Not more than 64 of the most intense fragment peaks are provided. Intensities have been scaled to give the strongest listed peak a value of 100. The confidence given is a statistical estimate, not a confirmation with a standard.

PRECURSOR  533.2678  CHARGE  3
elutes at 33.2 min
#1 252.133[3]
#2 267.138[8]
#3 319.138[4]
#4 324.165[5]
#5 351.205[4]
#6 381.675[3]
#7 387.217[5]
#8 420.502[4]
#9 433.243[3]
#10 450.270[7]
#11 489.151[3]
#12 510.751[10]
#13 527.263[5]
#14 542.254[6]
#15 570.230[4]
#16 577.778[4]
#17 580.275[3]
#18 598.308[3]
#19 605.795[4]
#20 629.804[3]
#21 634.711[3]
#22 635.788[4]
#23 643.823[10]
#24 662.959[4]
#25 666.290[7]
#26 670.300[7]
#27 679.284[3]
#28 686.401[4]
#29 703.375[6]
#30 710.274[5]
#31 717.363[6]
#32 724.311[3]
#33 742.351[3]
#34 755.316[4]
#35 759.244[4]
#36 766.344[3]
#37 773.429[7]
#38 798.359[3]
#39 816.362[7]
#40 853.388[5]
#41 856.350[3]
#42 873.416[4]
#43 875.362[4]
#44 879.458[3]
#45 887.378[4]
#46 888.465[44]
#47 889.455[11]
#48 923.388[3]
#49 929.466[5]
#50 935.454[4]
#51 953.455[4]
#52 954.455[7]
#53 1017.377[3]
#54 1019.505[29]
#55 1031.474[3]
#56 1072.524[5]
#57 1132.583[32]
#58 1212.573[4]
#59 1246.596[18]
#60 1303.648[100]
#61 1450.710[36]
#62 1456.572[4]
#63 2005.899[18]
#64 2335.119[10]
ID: FFGNLMDSHVVFGK, almost certain
Theoretical neutral mass: 1596.7759 Da
Precursor error: +3.6 ppm
Matched intensity: 54%
Cleavages seen: 9 of 13
Neutral mass: 1596.782 Da
Order not fixed by the main ion series: G3-N4, H9-V10, F12-K14
Fragment annotation:
ion	m/z
internal FGN	319.138
a_3	324.165
y_3	351.205
y_7++	387.217
y_4-NH3	433.243
y_4	450.270
precursor-H2O+++	527.263
y_12-NH3++	643.823
y_6	686.401
y_7	773.429
y_8	888.465
y_9	1019.505
y_10	1132.583
y_12	1303.648
y_13	1450.710

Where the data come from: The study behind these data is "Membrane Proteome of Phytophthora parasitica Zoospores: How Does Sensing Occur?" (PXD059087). The material is from Phytophthora nicotianae. The study asks which membrane proteins of Phytophthora parasitica zoospores could mediate environmental sensing, and whether they are polarized between flagella and cell body. Flagella and cell bodies were separated by vortexing, enriched for membrane proteins, gel-fractionated into bands and analysed by label-free LC-MS/MS in four biological replicates per fraction. The sample: material: zoospore cell body membrane fraction; time: zoospore stage; medium: V8 liquid medium, then 2% water agar for 7 days, zoospores released in water; extract: membrane-enriched (Mem-PER), SDS-PAGE gel band in-gel tryptic digest. The enzyme used for digestion was trypsin. Acquisition instrument: timsTOF Pro.